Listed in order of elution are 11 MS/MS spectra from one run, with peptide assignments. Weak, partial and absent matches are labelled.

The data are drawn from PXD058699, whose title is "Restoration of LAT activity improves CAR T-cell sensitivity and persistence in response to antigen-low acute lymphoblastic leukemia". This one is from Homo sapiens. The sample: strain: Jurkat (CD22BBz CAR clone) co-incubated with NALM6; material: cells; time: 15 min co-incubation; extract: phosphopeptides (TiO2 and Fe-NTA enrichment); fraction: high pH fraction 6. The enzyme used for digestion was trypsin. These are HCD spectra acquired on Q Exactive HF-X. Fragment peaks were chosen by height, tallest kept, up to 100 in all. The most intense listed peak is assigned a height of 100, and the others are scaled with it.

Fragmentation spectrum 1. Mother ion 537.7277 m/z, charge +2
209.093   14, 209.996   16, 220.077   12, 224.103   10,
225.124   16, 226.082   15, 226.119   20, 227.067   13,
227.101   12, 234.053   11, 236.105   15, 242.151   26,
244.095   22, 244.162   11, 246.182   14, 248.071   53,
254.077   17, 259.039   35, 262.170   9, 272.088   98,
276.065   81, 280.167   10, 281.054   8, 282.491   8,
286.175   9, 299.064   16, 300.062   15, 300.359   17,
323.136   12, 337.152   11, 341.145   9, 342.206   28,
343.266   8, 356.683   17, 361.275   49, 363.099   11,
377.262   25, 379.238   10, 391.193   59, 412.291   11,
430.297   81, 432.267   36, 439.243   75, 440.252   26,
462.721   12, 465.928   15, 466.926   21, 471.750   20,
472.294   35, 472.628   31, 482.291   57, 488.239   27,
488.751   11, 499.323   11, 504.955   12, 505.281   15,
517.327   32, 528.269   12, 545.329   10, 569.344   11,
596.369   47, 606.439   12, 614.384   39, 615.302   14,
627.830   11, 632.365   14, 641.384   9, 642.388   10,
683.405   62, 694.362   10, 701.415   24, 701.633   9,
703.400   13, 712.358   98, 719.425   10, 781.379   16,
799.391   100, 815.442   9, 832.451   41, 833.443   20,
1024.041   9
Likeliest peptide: DC(cam)SPSS(ph)PLK(+4) [high]
Monoisotopic mass: 1073.4402 Da; Error: +0.6 ppm; Explained intensity: 35%
Fragment assignments: 361.275: y(3), 528.269: y(4), 615.302: y(5), 712.358: y(6), 356.683: y(6)^2+, 799.391: y(7), 276.065: b(2), 363.099: b(3), 343.266: y(3)-18, 430.297: y(4)-98, 517.327: y(5)-98, 614.384: y(6)-98, 701.415: y(7)-98, 781.379: y(7)-18, 391.193: y(7)-18^2+, 248.071: a(2)

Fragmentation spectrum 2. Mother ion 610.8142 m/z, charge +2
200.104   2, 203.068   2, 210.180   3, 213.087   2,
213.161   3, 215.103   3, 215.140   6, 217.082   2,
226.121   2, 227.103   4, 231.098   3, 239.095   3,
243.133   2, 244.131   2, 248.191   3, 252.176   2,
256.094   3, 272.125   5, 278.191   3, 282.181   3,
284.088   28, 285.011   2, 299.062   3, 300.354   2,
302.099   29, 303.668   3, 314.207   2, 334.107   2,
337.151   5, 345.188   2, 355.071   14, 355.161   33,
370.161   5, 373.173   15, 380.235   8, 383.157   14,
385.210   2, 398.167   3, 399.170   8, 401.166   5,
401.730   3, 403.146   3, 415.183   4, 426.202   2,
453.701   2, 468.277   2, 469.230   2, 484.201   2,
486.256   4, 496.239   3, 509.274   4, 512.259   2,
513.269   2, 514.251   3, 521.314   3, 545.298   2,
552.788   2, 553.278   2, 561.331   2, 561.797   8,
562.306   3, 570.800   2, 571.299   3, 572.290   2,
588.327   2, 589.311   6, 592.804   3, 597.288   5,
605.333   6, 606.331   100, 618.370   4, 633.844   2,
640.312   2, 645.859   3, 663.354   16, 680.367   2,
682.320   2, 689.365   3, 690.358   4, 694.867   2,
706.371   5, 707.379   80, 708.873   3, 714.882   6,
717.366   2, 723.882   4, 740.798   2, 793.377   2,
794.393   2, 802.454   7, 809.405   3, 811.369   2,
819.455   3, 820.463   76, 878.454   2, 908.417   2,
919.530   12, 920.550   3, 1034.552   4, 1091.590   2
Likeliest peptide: EGDVLTPEQAR(+6) [high]
Monoisotopic mass: 1219.6140 Da; Error: -0.1 ppm; Explained intensity: 70%
Fragment assignments: 252.176: y(2), 380.235: y(3), 509.274: y(4), 606.331: y(5), 303.668: y(5)^2+, 707.379: y(6), 820.463: y(7), 919.530: y(8), 1034.552: y(9), 302.099: b(3), 401.166: b(4), 514.251: b(5), 689.365: y(6)-18, 690.358: y(6)-17, 345.188: y(6)-18^2+, 802.454: y(7)-18, 401.730: y(7)-18^2+, 284.088: b(3)-18, 383.157: b(4)-18, 496.239: b(5)-18, 597.288: b(6)-18, 373.173: a(4), 486.256: a(5), 200.104: internal-QA, 213.161: internal-VL, 215.103: internal-DV, 215.140: internal-LT, 227.103: internal-PE, 272.125: internal-GDV, 314.207: internal-VLT, 337.151: internal-PEQ-18, 355.161: internal-PEQ, 385.210: internal-GDVL, 426.202: internal-PEQA

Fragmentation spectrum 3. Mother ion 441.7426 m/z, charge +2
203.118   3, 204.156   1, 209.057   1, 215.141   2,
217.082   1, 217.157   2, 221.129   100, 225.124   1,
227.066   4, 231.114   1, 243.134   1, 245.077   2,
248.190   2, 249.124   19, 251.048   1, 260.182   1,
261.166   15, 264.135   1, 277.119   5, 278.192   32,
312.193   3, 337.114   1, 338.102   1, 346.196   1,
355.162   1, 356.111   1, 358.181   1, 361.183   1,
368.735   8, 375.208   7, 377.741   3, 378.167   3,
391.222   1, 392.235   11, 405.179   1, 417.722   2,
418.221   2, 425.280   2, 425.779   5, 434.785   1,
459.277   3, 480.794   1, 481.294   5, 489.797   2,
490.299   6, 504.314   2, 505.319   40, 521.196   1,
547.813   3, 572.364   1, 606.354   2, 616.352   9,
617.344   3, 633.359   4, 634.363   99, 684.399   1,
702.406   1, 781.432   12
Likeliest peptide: TFEINPR(+6) [high]
Monoisotopic mass: 881.4702 Da; Error: +0.5 ppm; Explained intensity: 80%
Fragment assignments: 278.192: y(2), 392.235: y(3), 505.319: y(4), 634.363: y(5), 781.432: y(6), 391.222: y(6)^2+, 249.124: b(2), 378.167: b(3), 260.182: y(2)-18, 261.166: y(2)-17, 375.208: y(3)-17, 616.352: y(5)-18, 231.114: b(2)-18, 221.129: a(2), 215.141: internal-EI-28, 225.124: internal-EI-18, 243.134: internal-EI, 277.119: internal-FE

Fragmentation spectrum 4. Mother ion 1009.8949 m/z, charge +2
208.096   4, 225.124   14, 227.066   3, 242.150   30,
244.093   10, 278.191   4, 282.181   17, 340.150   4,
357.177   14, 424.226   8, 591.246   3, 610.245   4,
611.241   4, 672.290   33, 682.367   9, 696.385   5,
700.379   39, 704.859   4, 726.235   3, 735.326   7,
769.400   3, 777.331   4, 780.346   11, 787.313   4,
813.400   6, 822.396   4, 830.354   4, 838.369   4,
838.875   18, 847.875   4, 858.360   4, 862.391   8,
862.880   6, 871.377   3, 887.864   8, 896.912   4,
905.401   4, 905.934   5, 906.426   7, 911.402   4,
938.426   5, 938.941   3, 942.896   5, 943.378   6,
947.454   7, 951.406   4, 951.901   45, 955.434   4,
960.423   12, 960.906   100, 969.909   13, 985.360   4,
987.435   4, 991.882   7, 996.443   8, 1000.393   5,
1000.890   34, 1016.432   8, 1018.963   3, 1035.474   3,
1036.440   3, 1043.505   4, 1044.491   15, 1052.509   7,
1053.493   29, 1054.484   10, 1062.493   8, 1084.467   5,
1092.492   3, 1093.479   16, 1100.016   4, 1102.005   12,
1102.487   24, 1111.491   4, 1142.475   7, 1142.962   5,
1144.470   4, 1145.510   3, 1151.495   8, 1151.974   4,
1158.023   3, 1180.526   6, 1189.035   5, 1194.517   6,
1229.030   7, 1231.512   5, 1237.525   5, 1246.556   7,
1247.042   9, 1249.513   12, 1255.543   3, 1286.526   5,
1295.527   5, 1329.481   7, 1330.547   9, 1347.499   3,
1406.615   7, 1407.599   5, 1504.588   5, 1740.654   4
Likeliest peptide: EDDR(+6)S(ph)WQGTADGGMMDR(+6) [high]
Monoisotopic mass: 2017.7698 Da; Error: +2.7 ppm; Explained intensity: 31%
Fragment assignments: 672.290: y(6), 787.313: y(7), 858.360: y(8), 1016.432: y(10), 1144.470: y(11), 1330.547: y(12), 830.354: y(14)^2+, 887.864: y(15)^2+, 1347.499: b(11), 838.875: y(15)-98^2+, 227.066: b(2)-18, 591.246: b(5)-98, 777.331: b(6)-98, 905.401: b(7)-98, 985.360: b(7)-18, 1249.513: b(11)-98, 1329.481: b(11)-18, 1740.654: b(16)-98, 960.906: prec-98^2+, 1000.890: prec-18^2+, 244.093: internal-ADG

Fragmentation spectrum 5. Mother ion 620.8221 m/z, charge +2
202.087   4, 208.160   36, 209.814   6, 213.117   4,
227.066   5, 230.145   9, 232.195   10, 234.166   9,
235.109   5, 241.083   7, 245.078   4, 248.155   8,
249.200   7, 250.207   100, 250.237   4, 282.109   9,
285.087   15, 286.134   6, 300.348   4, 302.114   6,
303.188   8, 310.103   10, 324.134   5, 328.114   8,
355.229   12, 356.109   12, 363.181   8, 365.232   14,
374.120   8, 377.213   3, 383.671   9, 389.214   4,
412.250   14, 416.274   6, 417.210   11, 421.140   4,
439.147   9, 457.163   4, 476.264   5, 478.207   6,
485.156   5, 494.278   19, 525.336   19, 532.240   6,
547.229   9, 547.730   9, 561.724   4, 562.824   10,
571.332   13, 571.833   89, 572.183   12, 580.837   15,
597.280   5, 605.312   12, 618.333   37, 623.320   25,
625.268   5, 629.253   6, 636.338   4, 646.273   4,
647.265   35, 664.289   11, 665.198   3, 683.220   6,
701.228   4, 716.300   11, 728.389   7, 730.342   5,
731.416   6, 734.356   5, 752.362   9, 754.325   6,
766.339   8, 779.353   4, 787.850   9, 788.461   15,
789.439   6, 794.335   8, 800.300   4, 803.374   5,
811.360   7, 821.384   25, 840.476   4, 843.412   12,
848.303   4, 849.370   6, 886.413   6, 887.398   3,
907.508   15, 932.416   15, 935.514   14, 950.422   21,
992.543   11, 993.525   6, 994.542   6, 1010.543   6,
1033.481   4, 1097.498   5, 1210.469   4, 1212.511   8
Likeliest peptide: R(+6)AS(ph)LSDIGFGK(+4) [fairly high]; R(+6)ASLS(ph)DIGFGK(+4) [very low]
Monoisotopic mass: 1239.6258 Da; Error: +3.1 ppm; Explained intensity: 25%
Fragment assignments (first sequence): 208.160: y(2), 355.229: y(3), 412.250: y(4), 525.336: y(5), 840.476: y(8), 234.166: b(2), 716.300: b(6), 886.413: b(8), 1033.481: b(9), 303.188: b(3)-98, 416.274: b(4)-98, 618.333: b(6)-98, 731.416: b(7)-98, 935.514: b(9)-98, 571.833: prec-98^2+

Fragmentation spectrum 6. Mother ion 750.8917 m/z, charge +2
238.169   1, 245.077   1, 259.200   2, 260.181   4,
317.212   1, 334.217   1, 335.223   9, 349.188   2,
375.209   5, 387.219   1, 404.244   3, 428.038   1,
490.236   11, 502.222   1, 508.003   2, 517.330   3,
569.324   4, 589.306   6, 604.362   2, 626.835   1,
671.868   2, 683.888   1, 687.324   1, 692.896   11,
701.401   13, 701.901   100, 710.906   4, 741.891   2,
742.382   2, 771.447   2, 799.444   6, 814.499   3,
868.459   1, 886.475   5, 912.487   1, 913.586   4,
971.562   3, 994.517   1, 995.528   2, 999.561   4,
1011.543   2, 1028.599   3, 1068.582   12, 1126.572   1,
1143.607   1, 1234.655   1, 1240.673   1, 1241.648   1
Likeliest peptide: R(+6)PDDVPLSLS(ph)PSK(+4) [high]
Monoisotopic mass: 1499.7630 Da; Error: +3.9 ppm; Explained intensity: 78%
Fragment assignments: 238.169: y(2), 335.223: y(3), 502.222: y(4), 1011.543: y(9), 1126.572: y(10), 260.181: b(2), 375.209: b(3), 490.236: b(4), 589.306: b(5), 799.444: b(7), 886.475: b(8), 999.561: b(9), 317.212: y(3)-18, 404.244: y(4)-98, 517.330: y(5)-98, 604.362: y(6)-98, 814.499: y(8)-98, 994.517: y(9)-17, 1028.599: y(10)-98, 1240.673: y(12)-98, 868.459: b(8)-18, 1068.582: b(10)-98, 626.835: b(12)-98^2+, 771.447: a(7), 971.562: a(9), 701.901: prec-98^2+, 741.891: prec-18^2+, 742.382: prec-17^2+

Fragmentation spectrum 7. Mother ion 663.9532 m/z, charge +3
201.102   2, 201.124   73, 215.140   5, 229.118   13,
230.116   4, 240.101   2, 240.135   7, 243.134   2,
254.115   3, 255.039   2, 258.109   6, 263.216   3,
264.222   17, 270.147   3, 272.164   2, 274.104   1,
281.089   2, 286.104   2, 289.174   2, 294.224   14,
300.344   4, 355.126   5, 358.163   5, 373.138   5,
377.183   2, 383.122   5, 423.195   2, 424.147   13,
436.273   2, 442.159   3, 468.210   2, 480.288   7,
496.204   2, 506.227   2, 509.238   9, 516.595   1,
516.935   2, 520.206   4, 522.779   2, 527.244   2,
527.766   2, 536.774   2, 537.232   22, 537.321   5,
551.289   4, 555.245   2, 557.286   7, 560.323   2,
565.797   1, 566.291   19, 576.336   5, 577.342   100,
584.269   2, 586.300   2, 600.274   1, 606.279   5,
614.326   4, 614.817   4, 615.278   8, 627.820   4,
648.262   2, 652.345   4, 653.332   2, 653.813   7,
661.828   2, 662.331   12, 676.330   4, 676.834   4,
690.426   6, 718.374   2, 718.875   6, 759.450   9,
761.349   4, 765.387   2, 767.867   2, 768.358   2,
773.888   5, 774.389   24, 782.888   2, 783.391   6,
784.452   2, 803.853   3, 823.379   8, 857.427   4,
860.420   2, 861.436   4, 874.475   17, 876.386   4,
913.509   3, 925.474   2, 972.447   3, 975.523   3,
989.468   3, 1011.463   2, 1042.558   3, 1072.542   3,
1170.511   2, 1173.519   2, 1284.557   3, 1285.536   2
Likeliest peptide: DIEIS(ph)T(ph)EEEK(+4)DTGDLK(+4) [high]
Monoisotopic mass: 1988.8356 Da; Error: +1.1 ppm; Explained intensity: 21%
Fragment assignments: 264.222: y(2), 436.273: y(4), 537.321: y(5), 652.345: y(6), 784.452: y(7), 913.509: y(8), 1042.558: y(9), 586.300: y(10)^2+, 229.118: b(2), 358.163: b(3), 627.820: y(11)-98^2+, 767.867: y(13)-98^2+, 201.124: a(2), 274.104: internal-DTG

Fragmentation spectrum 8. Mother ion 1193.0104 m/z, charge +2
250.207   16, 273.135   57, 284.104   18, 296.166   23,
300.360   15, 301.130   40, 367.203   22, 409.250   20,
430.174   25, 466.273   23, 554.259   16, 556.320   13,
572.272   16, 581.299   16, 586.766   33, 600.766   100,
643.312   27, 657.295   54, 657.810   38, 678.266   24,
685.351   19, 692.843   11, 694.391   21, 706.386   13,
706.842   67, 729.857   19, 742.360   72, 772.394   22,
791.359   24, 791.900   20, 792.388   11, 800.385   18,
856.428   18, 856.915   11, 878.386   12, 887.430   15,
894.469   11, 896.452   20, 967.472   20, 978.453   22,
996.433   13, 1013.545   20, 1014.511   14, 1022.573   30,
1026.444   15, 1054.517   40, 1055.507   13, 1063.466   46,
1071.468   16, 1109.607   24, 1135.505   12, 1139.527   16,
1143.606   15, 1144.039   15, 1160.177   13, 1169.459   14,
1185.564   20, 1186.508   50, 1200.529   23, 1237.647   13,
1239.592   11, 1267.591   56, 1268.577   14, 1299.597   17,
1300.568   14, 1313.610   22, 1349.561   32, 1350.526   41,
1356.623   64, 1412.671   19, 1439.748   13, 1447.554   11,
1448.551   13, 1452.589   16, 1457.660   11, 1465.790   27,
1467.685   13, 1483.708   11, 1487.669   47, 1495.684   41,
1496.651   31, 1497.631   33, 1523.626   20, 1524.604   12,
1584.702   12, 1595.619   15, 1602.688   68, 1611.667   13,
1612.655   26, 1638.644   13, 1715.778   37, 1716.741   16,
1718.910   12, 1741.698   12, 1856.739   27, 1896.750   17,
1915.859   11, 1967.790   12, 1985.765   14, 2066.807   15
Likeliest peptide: S(ph)QSSSLLDMGNMSASDLDVADR(+6) [fairly high]; SQS(ph)SSLLDMGNMSASDLDVADR(+6) [very low]
Monoisotopic mass: 2383.9969 Da; Error: +3.9 ppm; Explained intensity: 23%
Fragment assignments (first sequence): 296.166: y(2), 367.203: y(3), 466.273: y(4), 581.299: y(5), 694.391: y(6), 896.452: y(8), 967.472: y(9), 1054.517: y(10), 1185.564: y(11), 1299.597: y(12), 1356.623: y(13), 1487.669: y(14), 1602.688: y(15), 1715.778: y(16), 1915.859: y(18), 792.388: y(7)-17, 1584.702: y(15)-18, 572.272: b(6)-98, 685.351: b(7)-98, 800.385: b(8)-98, 1144.039: prec-98^2+

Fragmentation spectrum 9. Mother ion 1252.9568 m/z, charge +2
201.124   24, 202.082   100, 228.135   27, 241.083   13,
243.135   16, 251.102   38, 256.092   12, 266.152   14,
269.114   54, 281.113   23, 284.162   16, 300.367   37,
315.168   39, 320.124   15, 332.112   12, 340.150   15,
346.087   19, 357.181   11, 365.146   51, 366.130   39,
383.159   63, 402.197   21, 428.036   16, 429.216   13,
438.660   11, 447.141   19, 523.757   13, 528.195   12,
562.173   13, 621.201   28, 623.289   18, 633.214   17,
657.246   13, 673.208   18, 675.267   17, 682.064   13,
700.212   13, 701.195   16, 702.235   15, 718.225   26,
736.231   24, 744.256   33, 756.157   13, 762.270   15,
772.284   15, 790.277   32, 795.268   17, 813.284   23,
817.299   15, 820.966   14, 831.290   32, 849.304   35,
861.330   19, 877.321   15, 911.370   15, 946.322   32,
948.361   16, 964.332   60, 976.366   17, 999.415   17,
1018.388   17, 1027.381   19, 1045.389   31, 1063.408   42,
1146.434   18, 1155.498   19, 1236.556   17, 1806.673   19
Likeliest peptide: SSSEDDDLDVES(ph)DFDDASINSY [fairly high]
Monoisotopic mass: 2503.8912 Da; Error: +3.1 ppm; Explained intensity: 41%; Peptide ends: one end was not made by the enzyme
Fragment assignments: 269.114: y(2), 383.159: y(3), 621.201: b(6), 736.231: b(7), 849.304: b(8), 964.332: b(9), 1063.408: b(10), 251.102: y(2)-18, 365.146: y(3)-18, 366.130: y(3)-17, 718.225: b(7)-18, 831.290: b(8)-18, 946.322: b(9)-18, 1045.389: b(10)-18, 315.168: internal-SIN, 332.112: internal-SED, 346.087: internal-DDD, 402.197: internal-SINS

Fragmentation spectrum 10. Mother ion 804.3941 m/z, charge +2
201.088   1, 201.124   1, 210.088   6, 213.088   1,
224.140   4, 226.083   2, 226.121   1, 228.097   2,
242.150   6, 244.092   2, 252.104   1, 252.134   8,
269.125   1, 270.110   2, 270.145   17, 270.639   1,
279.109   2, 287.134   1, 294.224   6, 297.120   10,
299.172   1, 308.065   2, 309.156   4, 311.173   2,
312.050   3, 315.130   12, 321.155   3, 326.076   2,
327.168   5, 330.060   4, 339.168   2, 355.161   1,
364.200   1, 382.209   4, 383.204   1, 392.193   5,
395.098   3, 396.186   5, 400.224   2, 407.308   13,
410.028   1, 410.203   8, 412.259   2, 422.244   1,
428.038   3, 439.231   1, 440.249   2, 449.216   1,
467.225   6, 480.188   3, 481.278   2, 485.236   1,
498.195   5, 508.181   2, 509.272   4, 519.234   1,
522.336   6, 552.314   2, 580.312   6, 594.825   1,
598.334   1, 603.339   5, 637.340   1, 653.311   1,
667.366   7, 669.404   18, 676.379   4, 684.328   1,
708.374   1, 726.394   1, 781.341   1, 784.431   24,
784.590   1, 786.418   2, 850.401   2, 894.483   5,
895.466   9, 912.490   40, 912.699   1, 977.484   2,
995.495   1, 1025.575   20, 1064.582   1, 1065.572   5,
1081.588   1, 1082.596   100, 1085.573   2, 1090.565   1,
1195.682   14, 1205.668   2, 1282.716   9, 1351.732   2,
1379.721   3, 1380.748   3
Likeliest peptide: ASS(ph)SLGLQDFDLLR(+6) [medium]; AS(ph)SSLGLQDFDLLR(+6) [very low]
Fragment assignments (first sequence): 294.224: y(2), 407.308: y(3), 522.336: y(4), 669.404: y(5), 784.431: y(6), 912.490: y(7), 1025.575: y(8), 1082.596: y(9), 1195.682: y(10), 1282.716: y(11), 326.076: b(3), 894.483: y(7)-18, 895.466: y(7)-17, 1064.582: y(9)-18, 1065.572: y(9)-17, 1351.732: y(12)-98, 228.097: b(3)-98, 308.065: b(3)-18, 315.130: b(4)-98, 395.098: b(4)-18, 508.181: b(5)-18, 485.236: b(6)-98, 201.124: internal-SL, 242.150: internal-LQ, 244.092: internal-QD, 299.172: internal-GLQ, 412.259: internal-LGLQ

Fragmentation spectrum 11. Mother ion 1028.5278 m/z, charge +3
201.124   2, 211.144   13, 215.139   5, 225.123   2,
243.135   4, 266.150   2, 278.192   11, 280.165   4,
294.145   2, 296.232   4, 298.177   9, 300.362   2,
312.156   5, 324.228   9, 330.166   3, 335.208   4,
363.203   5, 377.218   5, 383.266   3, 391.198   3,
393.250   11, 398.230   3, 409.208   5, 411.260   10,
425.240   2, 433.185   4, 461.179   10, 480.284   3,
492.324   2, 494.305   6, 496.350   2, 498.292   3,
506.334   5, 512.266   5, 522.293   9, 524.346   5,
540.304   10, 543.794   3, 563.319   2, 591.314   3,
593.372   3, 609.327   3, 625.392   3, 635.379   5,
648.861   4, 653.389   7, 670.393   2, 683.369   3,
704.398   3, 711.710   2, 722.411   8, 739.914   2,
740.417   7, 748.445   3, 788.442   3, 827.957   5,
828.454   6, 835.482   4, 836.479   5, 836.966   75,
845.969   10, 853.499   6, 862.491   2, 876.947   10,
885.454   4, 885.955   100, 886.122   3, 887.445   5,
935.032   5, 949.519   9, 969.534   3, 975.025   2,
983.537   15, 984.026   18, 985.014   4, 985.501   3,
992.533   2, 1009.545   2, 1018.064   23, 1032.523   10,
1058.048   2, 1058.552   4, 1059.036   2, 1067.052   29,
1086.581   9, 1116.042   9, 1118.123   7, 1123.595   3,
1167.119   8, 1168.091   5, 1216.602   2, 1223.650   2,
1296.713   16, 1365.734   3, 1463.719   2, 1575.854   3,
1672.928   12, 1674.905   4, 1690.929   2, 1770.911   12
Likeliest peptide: ELSPLISLPS(ph)PVPPLS(ph)PIHSNQQTLPR(+6) [high]
Monoisotopic mass: 3082.5601 Da; Error: +0.5 ppm; Explained intensity: 71%
Fragment assignments: 278.192: y(2), 492.324: y(4), 748.445: y(6), 862.491: y(7), 949.519: y(8), 1086.581: y(9), 543.794: y(9)^2+, 1296.713: y(11), 648.861: y(11)^2+, 1463.719: y(12), 1770.911: y(15), 885.955: y(15)^2+, 984.026: y(17)^2+, 1116.042: y(19)^2+, 243.135: b(2), 330.166: b(3), 540.304: b(5), 653.389: b(6), 740.417: b(7), 853.499: b(8), 1365.734: y(12)-98, 683.369: y(12)-98^2+, 739.914: y(13)-98^2+, 1575.854: y(14)-98, 788.442: y(14)-98^2+, 1672.928: y(15)-98, 836.966: y(15)-98^2+, 876.947: y(15)-18^2+, 935.032: y(17)-98^2+, 975.025: y(17)-18^2+, 1067.052: y(19)-98^2+, 1123.595: y(20)-98^2+, 1167.119: y(21)-98^2+, 1223.650: y(22)-98^2+, 225.123: b(2)-18, 312.156: b(3)-18, 409.208: b(4)-18, 522.293: b(5)-18, 635.379: b(6)-18, 722.411: b(7)-18, 835.482: b(8)-18, 1059.036: b(19)-18^2+, 215.139: a(2), 625.392: a(6), 201.124: internal-LS, 211.144: internal-PL, 280.165: internal-LSP-18, 298.177: internal-LSP, 324.228: internal-PLI, 411.260: internal-LSPL, 461.179: internal-PS(ph)PV, 524.346: internal-PLISL, 836.479: b(8)-18 isotope